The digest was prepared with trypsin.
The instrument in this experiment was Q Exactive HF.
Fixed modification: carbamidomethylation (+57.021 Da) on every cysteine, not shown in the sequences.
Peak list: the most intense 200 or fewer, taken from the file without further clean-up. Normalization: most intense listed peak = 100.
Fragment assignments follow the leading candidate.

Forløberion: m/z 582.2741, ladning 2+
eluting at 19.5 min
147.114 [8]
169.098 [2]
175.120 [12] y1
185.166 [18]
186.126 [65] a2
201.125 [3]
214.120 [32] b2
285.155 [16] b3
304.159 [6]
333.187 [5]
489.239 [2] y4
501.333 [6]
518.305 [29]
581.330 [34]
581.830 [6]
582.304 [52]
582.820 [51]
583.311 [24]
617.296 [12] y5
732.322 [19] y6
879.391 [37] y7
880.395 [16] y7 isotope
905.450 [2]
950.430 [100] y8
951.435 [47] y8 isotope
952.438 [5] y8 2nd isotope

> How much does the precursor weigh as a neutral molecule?
1162.534 Da, where the mass equals 2 times (m/z − 1.00728).

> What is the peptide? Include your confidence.
NVAFDQAENR (99%)

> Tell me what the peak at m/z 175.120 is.
The peak at m/z 175.120 is y1: the last residue (R), charge 1+.

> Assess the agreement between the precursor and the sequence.
Referenced to the computed m/z of 582.2756, the error is -2.6 ppm.

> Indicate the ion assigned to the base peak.
m/z 950.430 is assigned as y8, that is, the last 8 residues (AFDQAENR), charge 1+.

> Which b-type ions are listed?
b2 and b3.